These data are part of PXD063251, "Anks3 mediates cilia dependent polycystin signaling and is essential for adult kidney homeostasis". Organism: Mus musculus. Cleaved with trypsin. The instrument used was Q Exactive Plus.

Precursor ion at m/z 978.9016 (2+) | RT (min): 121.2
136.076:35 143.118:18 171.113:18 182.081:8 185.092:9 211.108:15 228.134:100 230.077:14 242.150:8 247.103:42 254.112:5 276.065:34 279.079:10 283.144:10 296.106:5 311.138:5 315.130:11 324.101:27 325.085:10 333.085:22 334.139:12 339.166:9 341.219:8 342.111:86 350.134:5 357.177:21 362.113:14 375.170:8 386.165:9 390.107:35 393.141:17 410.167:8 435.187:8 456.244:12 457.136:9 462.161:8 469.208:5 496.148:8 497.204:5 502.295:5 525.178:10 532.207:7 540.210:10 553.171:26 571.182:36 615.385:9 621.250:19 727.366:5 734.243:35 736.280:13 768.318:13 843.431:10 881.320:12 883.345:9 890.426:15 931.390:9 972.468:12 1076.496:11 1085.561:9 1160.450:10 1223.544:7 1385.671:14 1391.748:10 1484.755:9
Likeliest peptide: VQIDPSSYGEFYGGDC(+57.02)Y
Est. probability: 0.99
Modifications: carbamidomethylation on C16 | Chemical formula: C87H117N19O31S | Calculated monoisotopic mass: 1955.7884 Da | Precursor error: +0.1 ppm | Explained intensity: 67% | Bond coverage: 11 of 16 | Protein match: Scinderin (Scin, Q60604) | Position in protein: 409-425 | Organism: Mus musculus | Measured neutral mass: 1955.789 Da | Termini: one end was not made by the enzyme | Residues the ladder does not order: V1-Q2, P5-S7, G9-E10
Assigned peaks: 182.081 y1, 342.111 y2, 457.136 y3, 571.182 y5, 734.243 y6, 881.320 y7, 228.134 b2, 341.219 b3, 456.244 b4, 727.366 b7, 890.426 b8, 1076.496 b10, 1223.544 b11, 324.101 y2-H2O, 496.148 y4-H2O, 553.171 y5-H2O, 211.108 b2-NH3, 185.092 internal-PS, 230.077 internal-GGD, 242.150 internal-QI, 276.065 internal-DC(+57.02), 283.144 internal-FY-CO, 311.138 internal-FY, 333.085 internal-GDC(+57.02), 334.139 internal-GEF, 350.134 internal-YGE, 357.177 internal-QID, 390.107 internal-GGDC(+57.02), 393.141 internal-YGGD, 435.187 internal-PSSY, 497.204 internal-YGEF, 621.250 internal-PSSYGE, 136.076 Imm-Y